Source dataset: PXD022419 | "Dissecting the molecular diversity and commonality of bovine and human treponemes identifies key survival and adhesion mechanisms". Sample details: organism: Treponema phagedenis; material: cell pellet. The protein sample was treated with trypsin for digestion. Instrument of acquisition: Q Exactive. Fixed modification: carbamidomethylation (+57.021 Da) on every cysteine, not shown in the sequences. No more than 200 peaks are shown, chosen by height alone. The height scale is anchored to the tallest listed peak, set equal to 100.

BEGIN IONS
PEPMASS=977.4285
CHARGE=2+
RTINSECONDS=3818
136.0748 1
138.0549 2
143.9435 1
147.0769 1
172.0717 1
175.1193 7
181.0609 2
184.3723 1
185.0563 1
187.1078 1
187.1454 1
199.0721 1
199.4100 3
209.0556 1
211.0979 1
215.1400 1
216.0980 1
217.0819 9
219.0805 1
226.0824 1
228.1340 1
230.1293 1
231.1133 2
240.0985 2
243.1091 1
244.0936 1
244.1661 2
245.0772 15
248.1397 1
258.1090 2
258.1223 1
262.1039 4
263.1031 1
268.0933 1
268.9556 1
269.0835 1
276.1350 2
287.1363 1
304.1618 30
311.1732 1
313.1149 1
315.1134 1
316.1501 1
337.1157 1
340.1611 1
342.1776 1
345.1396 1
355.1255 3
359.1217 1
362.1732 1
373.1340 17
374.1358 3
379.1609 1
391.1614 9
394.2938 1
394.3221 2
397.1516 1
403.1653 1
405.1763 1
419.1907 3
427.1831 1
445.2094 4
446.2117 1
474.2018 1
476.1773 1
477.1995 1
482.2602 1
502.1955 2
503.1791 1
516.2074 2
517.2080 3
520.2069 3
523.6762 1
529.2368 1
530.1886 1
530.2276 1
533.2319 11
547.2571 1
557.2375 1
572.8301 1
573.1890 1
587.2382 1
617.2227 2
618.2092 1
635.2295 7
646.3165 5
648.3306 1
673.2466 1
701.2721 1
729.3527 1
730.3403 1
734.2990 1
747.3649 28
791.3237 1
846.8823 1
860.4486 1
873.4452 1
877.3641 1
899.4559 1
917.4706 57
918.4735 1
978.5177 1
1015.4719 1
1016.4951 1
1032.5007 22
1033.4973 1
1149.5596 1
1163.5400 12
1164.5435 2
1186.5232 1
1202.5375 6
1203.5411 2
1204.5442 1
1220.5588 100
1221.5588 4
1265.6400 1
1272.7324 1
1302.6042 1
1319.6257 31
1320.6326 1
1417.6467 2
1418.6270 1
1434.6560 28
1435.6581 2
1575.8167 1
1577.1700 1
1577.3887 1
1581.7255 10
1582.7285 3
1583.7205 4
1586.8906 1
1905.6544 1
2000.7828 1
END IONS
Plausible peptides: {"DEQFDVGMDGITINDER": "almost certain"}
Modifications: none | Elemental formula: C80H124N22O33S | Calculated monoisotopic mass: 1952.8422 Da | Bond coverage: 15 of 16 | From protein: ABC transporter, substrate-binding protein, family 3 (TPHV1_150011, A0A0B7GR98) | Neutral mass: 1952.842 Da | Order not fixed by the main ion series: D1-E2
Assigned peaks:
- y1, 175.1193
- int(IT-CO), 187.1454
- int(IT), 215.1400
- a2, 217.0819
- int(IN), 228.1340
- int(EQ-H2O), 240.0985
- b2, 245.0772
- int(QF-CO), 248.1397
- int(EQ), 258.1090
- int(FD), 263.1031
- int(QF), 276.1350
- y2-NH3, 287.1363
- y2, 304.1618
- a3, 345.1396
- b3-H2O, 355.1255
- int(NDE), 359.1217
- int(FDV), 362.1732
- b3, 373.1340
- b3 iso1, 374.1358
- int(QFD), 391.1614
- int(DVGM), 403.1653
- int(EQF), 405.1763
- y3, 419.1907
- b4-H2O, 502.1955
- b4-NH3, 503.1791
- y4-NH3, 516.2074
- b4, 520.2069
- y4, 533.2319
- b5-H2O, 617.2227
- b5-NH3, 618.2092
- b5, 635.2295
- y5, 646.3165
- y6-H2O, 729.3527
- y6-NH3, 730.3403
- b6, 734.2990
- y6, 747.3649
- b7, 791.3237
- y15-NH3^2, 846.8823
- y7, 860.4486
- y8-H2O, 899.4559
- y8, 917.4706
- y8 iso1, 918.4735
- y9-NH3, 1015.4719
- y9, 1032.5007
- y9 iso1, 1033.4973
- y10, 1163.5400
- y10 iso1, 1164.5435
- y11, 1220.5588
- y11 iso1, 1221.5588
- y12-NH3, 1302.6042
- y12, 1319.6257
- y12 iso1, 1320.6326
- y13, 1434.6560
- y13 iso1, 1435.6581
- y14, 1581.7255
- y14 iso1, 1582.7285
- y14 iso2, 1583.7205